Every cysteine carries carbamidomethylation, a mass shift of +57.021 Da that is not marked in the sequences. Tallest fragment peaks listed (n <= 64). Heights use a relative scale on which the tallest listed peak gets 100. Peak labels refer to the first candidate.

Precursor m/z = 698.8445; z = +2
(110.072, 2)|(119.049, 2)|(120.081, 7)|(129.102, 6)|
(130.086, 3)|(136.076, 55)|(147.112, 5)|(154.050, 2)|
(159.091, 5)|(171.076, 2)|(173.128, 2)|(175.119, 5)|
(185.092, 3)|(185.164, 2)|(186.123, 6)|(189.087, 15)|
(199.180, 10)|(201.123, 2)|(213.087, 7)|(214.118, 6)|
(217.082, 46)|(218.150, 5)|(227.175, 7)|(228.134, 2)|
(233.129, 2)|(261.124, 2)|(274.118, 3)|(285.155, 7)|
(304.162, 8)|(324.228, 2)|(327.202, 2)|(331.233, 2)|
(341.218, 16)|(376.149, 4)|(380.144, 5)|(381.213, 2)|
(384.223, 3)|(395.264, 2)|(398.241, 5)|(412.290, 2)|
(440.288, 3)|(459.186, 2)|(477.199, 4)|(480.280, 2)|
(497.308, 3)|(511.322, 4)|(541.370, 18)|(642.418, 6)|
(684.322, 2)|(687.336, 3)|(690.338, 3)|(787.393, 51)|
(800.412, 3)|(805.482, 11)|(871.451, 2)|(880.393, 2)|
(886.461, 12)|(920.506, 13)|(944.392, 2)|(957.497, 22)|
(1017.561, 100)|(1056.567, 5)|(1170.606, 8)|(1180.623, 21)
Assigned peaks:
y1: 147.112
y2: 218.150
y3: 331.233
y5: 541.370
y6: 642.418
y7: 805.482
y8: 920.506
y9: 1017.561
y10: 1180.623
b2: 217.082
b3: 380.144
b4: 477.199
y1-H2O: 129.102
y1-NH3: 130.086
y2-NH3: 201.123
b4-H2O: 459.186
a2: 189.087
parent-NH3^2: 690.338
internal PD-CO: 185.092
internal LL-CO: 199.180
internal PD: 213.087
internal LL: 227.175
internal YP-CO: 233.129
internal YP: 261.124
internal PLL: 324.228
internal YPD: 376.149
internal PLLA: 395.264
internal PDYTPL: 687.336
immonium Y: 136.076
Call: SEYPDYTPLLAK - 90%
Molecular formula: C65H97N13O21
Calculated mass: 1395.6922 Da
Matched intensity: 63%
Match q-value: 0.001
Neutral mass: 1395.674 Da

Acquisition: The sample comes from Arabidopsis thaliana. Experimental condition: strain: Col-0; material: root; treatment: biotin 150 µM, 1 h; extract: streptavidin pull-down of biotinylated proteins. The sample was digested using trypsin. The peptides were measured on Q Exactive HF. Note that fragments of known charge are reported as if singly charged.